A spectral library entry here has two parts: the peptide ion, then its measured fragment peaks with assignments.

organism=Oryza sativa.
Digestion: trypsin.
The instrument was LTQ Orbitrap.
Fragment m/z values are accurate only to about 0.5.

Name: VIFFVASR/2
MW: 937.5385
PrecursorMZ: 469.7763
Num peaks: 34
185.2 99 a2
193.0 23
213.1 191 b2
228.4 19
251.3 27
262.3 75 y2
296.7 33
315.1 68 y3-H2O
333.3 106 y3
360.1 43 b3
363.9 70 y6++
375.1 22
426.5 96
432.3 143 y4
451.2 101
452.1 68
453.2 24
458.1 36
460.8 64 precursor-H2O++
479.2 23
507.2 53 b4
524.7 21
533.5 35
561.5 23
579.5 195 y5
580.7 32
581.5 59
592.0 26
606.3 93 b5
609.7 21
616.9 21
677.3 89 b6
726.5 999 y6
764.4 20 b7
Confidence in the match: secure, 99%

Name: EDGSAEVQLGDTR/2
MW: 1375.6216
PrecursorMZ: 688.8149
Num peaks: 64
276.2 729 y2
300.0 55
335.3 53
353.2 126
371.2 91 b4-H2O
391.2 221 y3
414.0 45
424.0 268
442.1 234 b5-H2O
446.5 69
448.2 887 y4
460.4 48
470.3 102
489.2 45
517.4 62
535.2 44
543.3 78 y5-H2O
553.2 96
561.2 706 y5
566.6 53
570.8 201
571.4 326
573.0 43
589.3 106 b6
599.3 59
630.9 78
634.4 47
642.1 70
652.1 126
652.8 48
661.6 94
669.4 57
670.1 665
670.8 492
671.4 495
672.3 476
676.4 83
678.8 202
679.6 278 precursor-H2O++
745.4 60
746.4 62
747.3 45
771.5 57 y7-NH3
780.1 57
788.5 999 y7
798.1 206
816.2 139 b8
872.4 45
893.2 68
911.3 632 b9-H2O
917.5 595 y8
929.3 363 b9
968.1 92
986.1 122
988.5 265 y9
1017.2 44
1044.2 48
1075.6 45 y10
1083.2 92
1101.3 322 b11
1132.4 64
1162.4 77
1184.3 51
1201.3 60
Confidence in the match: secure, 99%

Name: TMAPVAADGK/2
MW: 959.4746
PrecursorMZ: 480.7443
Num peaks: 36
157.1 151
204.3 15
205.0 184 a2
233.0 349 b2
286.3 12
304.1 215 b3
319.2 14
329.3 49 y7++
359.2 40
359.9 16
364.8 156 y8++
430.3 16
453.7 15
461.3 29 y5
462.2 14
463.1 21
468.3 15
469.1 73
469.9 11
471.2 56
471.9 94 precursor-H2O++
560.5 14
591.1 16
600.0 84
601.0 14
647.2 11
647.9 13
657.4 826 y7
658.3 34 y7 iso1
717.5 15
719.5 11
723.4 33
728.4 999 y8
729.4 47
757.2 20 b8
773.4 17
Confidence in the match: secure, 99%

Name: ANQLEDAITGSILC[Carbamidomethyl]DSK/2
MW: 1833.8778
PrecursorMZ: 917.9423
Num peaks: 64
394.2 114
507.4 113
509.3 392 y4
622.3 445 y5
693.5 108
697.2 88
724.1 72 b7-H2O
725.3 215 b7-NH3
735.3 187 y6
742.2 175 b7
780.4 154
820.3 76
822.3 177 y7
825.5 168 y15++
837.4 133 b8-H2O
838.3 410 b8-NH3
855.3 418 b8
878.8 106
879.5 765 y8
882.5 87 y16++
888.9 74
891.3 225
899.7 189
900.7 115
909.2 90 precursor-H2O++
938.4 145 b9-H2O
939.4 96
956.4 226 b9
962.5 90 y9-H2O
979.8 279
980.5 999 y9
995.2 98
1008.5 147
1013.3 124 b10
1037.2 66
1054.1 102
1075.3 64
1082.4 67 b11-H2O
1093.5 427 y10
1100.4 111 b11
1134.6 92
1137.5 106
1164.4 188 y11
1177.3 103
1188.5 118
1189.5 132
1195.3 269
1208.5 189
1209.6 80
1213.5 105 b12
1272.9 102
1279.4 251 y12
1308.6 143 b13-H2O
1309.6 142
1326.4 308 b13
1356.1 66
1408.4 262 y13
1422.4 67
1440.4 82
1468.6 76 b14-H2O
1486.8 77 b14
1521.4 75
1600.3 69
1601.3 220
Confidence in the match: secure, 99%

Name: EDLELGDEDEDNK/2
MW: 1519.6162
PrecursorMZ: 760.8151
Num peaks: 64
261.1 47 y2
389.3 56
434.3 42
460.3 64
468.9 179
487.2 85 b4
497.2 44
498.2 88
507.3 43
516.2 134
531.3 54
542.4 41
560.2 46
568.4 39
569.3 111
572.2 40 a5
575.4 70
581.8 72
586.1 109
587.3 257
600.3 176 b5
601.4 55 b5 iso1
619.4 98
620.3 148 y5
639.0 126 y11++
646.0 42
657.2 45
669.2 270
674.6 42
687.4 140 y12-H2O++
688.5 70
696.2 108 y12++
721.8 44
732.1 370
734.3 43
742.6 163
743.4 120
749.5 172 y6
750.1 219
751.3 415 precursor-H2O++
830.2 39
833.4 404
864.3 215 y7
900.6 158
901.2 51 b8
903.0 39
904.0 46
921.4 999 y8
933.3 441
934.4 300
1003.9 44
1004.5 432
1005.4 127
1016.3 46
1034.3 667 y9
1076.7 51
1085.8 49
1086.6 49
1131.1 41
1145.1 59
1163.4 91 y10
1249.3 46
1259.9 58
1276.5 40 y11
Confidence in the match: secure, 99%